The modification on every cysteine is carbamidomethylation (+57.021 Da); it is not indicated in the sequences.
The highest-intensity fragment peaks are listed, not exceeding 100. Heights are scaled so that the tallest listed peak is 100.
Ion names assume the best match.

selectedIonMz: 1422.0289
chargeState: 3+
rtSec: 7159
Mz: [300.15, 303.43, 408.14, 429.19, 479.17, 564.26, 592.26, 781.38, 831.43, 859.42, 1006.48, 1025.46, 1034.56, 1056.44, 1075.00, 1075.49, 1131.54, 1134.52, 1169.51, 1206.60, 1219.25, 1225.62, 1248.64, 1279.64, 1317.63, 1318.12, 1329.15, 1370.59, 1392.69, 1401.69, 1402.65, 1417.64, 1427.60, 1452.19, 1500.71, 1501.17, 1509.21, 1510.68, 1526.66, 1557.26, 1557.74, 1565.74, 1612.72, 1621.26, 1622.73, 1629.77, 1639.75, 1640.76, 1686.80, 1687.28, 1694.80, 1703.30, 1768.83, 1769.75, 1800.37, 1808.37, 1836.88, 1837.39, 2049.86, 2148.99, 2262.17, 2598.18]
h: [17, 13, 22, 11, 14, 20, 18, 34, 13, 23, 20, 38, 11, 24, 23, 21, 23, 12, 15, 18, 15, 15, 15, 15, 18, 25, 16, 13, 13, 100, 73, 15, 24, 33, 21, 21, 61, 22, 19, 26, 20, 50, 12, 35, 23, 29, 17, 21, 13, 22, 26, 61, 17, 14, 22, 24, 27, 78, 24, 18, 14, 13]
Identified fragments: 781.38 -> y(6), 1056.44 -> y(8), 1169.51 -> y(9), 1427.60 -> y(11), 1526.66 -> y(12), 1639.75 -> y(13), 1768.83 -> y(14), 1025.46 -> y(17)(2+), 2148.99 -> y(18), 1075.00 -> y(18)(2+), 1131.54 -> y(19)(2+), 1317.63 -> y(23)(2+), 1401.69 -> y(25)(2+), 1452.19 -> y(26)(2+), 1509.21 -> y(27)(2+), 1565.74 -> y(28)(2+), 1629.77 -> y(29)(2+), 1703.30 -> y(30)(2+), 1808.37 -> y(32)(2+), 1836.88 -> y(33)(2+), 300.15 -> b(3), 429.19 -> b(4), 592.26 -> b(5), 859.42 -> b(8), 1006.48 -> b(9), 1248.64 -> b(24)(2+), 1622.73 -> y(13)-NH3, 1392.69 -> y(25)-H2O(2+), 1500.71 -> y(27)-NH3(2+), 1557.26 -> y(28)-NH3(2+), 1621.26 -> y(29)-NH3(2+), 1694.80 -> y(30)-NH3(2+), 564.26 -> a(5), 408.14 -> DEY internal, 479.17 -> ADEY internal, 1640.76 -> y(13) M+1, 1837.39 -> y(33)(2+) M+1
What it could be: {"LADEYGPIFQLNTPAGTTIIVSGHELVEEICDESRFDK": 0.99}
Modified residues: only the fixed ones | Chemical formula: C188H291N47O64S | Calculated mass: 4263.0682 Da | Mass error: -0.8 ppm | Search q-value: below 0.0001 | Protein match: Bifunctional cytochrome P450/NADPH--P450 reductase (BATR1942_01195, A0ABN3Z921) | Protein positions: 34-71 | Taxon: Bacillus atrophaeus | Measured neutral mass: 4263.065 Da

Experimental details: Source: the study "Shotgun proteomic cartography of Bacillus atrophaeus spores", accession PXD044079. Derived from Bacillus atrophaeus ATCC 9372. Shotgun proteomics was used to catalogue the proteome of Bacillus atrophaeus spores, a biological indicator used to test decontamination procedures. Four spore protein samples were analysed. Sample details: strain: ATCC 9372; material: spores; extract: SDS-PAGE single band, trypsin digest. Protein cleavage by trypsin. The instrument used was Q Exactive HF.